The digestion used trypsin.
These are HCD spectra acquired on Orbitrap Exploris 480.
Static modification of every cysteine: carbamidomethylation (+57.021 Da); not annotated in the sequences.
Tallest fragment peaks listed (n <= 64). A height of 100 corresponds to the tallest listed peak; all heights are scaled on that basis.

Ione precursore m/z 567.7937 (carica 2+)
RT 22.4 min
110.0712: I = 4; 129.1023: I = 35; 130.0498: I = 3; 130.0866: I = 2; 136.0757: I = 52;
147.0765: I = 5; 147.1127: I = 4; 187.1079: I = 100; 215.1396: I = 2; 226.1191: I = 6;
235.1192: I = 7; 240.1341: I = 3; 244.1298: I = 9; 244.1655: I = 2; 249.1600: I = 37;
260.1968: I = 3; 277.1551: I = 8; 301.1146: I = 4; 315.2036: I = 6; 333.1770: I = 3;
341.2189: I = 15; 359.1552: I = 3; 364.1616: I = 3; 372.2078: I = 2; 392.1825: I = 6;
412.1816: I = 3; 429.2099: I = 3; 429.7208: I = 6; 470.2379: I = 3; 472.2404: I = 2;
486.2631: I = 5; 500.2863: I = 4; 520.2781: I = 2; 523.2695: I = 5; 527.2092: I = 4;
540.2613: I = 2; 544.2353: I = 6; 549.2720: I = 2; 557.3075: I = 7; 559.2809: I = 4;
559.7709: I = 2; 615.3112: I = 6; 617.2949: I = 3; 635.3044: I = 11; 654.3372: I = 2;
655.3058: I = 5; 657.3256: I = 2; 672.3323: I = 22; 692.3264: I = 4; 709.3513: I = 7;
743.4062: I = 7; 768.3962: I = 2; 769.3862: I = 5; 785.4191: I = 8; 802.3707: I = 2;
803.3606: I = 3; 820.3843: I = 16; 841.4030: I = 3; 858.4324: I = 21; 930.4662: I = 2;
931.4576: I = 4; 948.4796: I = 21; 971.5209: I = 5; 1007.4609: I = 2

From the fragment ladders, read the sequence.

The precursor has m/z 567.7937 and charge 2+, which gives a neutral mass of 1133.573 Da.

y series read C-terminus first; origin at water plus a proton (19.018):
y2 187.1079: +168.0901 = possibly A + P (order not shown)
y3 315.2036: +128.0957 = K
y5 500.2863: +185.0827 = possibly A + N, or G + Q (order not shown)
y6 615.3112: +115.0249 = D
y7 743.4062: +128.0950 = K
y8 858.4324: +115.0262 = D
y9 971.5209: +113.0885 = L/I
Beyond the last y ion, up to the whole peptide (MH+): 163.06 = Y

b ions in order from the N-terminus, measured from a proton (1.007):
b2 277.1551: +276.1478 = possibly L/I + Y (order not shown)
b3 392.1825: +115.0274 = D
b4 520.2781: +128.0956 = K
b5 635.3044: +115.0263 = D
b6 692.3264: +57.0220 = G
b7 820.3843: +128.0579 = Q
b8 948.4796: +128.0953 = K
(MH+ - H2O) less the final b ion: 168.09 = possibly A + P (order not shown)

Together the steps give YLDKDGQK<gap 168.0901>, with each open stretch written as its mass. L stands for leucine or isoleucine, which have the same mass.

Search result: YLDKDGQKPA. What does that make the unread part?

168.0901: PA, 168.090 by calculation
Peptide mass: 1133.572 Da (calculated).

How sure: almost certain, 99%
Fragment assignments: 187.1079 -> y2 | 315.2036 -> y3 | 500.2863 -> y5 | 615.3112 -> y6 | 743.4062 -> y7 | 372.2078 -> y7^2 | 858.4324 -> y8 | 429.7208 -> y8^2 | 971.5209 -> y9 | 486.2631 -> y9^2 | 277.1551 -> b2 | 392.1825 -> b3 | 520.2781 -> b4 | 635.3044 -> b5 | 692.3264 -> b6 | 820.3843 -> b7 | 948.4796 -> b8 | 523.2695 -> b9^2 | 841.4030 -> y8-NH3 | 617.2949 -> b5-H2O | 802.3707 -> b7-H2O | 803.3606 -> b7-NH3 | 930.4662 -> b8-H2O | 931.4576 -> b8-NH3 | 249.1600 -> a2 | 559.2809 -> prec-NH3^2 | 244.1298 -> int(DK) | 301.1146 -> int(DGQ) | 359.1552 -> int(DKD) | 429.2099 -> int(KDGQ) | 472.2404 -> int(LDKD) | 136.0757 -> immonium Y